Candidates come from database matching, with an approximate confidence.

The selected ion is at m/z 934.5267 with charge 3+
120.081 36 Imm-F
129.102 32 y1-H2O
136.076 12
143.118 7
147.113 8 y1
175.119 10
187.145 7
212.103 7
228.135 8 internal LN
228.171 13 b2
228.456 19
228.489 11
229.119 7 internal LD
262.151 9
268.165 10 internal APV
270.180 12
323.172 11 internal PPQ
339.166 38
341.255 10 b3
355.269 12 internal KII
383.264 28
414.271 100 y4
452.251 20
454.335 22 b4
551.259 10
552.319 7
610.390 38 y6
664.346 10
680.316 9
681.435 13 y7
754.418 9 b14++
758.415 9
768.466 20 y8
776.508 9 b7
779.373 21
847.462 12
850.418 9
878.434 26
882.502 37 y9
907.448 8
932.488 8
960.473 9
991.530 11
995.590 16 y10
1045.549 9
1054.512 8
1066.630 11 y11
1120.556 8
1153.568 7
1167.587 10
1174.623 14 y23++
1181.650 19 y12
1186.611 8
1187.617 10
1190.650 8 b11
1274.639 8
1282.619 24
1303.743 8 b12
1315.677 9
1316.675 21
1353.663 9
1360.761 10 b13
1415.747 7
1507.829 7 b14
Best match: VKIIPPQPMEGLGFLDALNSAPVPGIK [99%]
Mods: none; Calculated monoisotopic mass: 2800.5561 Da; Share of listed intensity explained: 51%; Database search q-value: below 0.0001; Protein's organism: Homo sapiens

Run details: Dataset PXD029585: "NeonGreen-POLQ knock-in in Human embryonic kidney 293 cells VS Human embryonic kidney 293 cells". The sample was prepared from Homo sapiens. Conditions of this sample: strain: HEK-293T; material: nuclear extract; extract: mNeonGreen-Trap immunoprecipitation. The digesting enzyme was trypsin. Fragmentation: HCD; instrument: Orbitrap Exploris 480.